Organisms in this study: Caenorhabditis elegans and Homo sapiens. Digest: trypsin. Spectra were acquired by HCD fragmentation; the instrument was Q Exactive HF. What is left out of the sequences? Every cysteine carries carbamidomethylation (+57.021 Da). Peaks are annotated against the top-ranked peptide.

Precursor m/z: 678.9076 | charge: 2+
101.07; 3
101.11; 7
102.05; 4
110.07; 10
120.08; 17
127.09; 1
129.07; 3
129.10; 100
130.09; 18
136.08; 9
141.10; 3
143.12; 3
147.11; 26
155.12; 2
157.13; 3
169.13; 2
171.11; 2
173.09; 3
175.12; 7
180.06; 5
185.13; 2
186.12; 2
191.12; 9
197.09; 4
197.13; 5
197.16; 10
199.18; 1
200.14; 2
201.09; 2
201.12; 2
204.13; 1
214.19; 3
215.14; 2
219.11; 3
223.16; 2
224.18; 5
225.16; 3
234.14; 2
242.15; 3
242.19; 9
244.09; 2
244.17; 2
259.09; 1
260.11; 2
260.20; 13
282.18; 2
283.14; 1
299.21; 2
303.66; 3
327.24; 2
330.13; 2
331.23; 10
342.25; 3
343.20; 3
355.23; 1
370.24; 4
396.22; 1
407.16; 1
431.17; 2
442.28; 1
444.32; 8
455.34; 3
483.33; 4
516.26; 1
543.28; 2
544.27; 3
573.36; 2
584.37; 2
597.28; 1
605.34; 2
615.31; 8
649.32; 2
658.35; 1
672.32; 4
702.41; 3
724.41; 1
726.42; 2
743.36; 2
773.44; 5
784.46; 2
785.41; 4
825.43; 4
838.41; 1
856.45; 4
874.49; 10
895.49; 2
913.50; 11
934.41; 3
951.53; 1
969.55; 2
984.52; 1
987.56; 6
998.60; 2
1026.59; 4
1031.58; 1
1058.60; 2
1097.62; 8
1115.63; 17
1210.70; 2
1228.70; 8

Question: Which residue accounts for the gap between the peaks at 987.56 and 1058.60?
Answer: Observed 71.04, residue mass 71.04, matched to alanine (A).

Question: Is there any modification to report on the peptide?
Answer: No modifications to list.

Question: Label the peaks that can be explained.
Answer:
  147.11 y1
  260.20 y2
  331.23 y3
  444.32 y4
  573.36 y5
  702.41 y6
  773.44 y7
  874.49 y8
  987.56 y9
  1058.60 y10
  1115.63 y11
  1228.70 y12
  242.19 b2
  299.21 b3
  370.24 b4
  483.33 b5
  584.37 b6
  784.46 b8
  913.50 b9
  1026.59 b10
  1097.62 b11
  1210.70 b12
  129.10 y1-H2O
  130.09 y1-NH3
  343.20 y6-NH3²⁺
  969.55 y9-H2O
  224.18 b2-H2O
  225.16 b2-NH3
  282.18 b3-NH3
  895.49 b9-H2O
  101.11 a1
  214.19 a2
  342.25 a4
  455.34 a5
  242.15 int. LGA
  330.13 int. AEE
  355.23 int. LGAL
  431.17 int. TAEE
  102.05 imm E

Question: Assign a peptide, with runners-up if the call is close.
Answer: KLGALTAEEIALK [99%]

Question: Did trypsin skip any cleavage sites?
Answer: The chain stayed uncut after K1, which makes 1.

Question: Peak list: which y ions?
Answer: y1, y2, y3, y4, y5, y6, y7, y8, y9, y10, y11 and y12.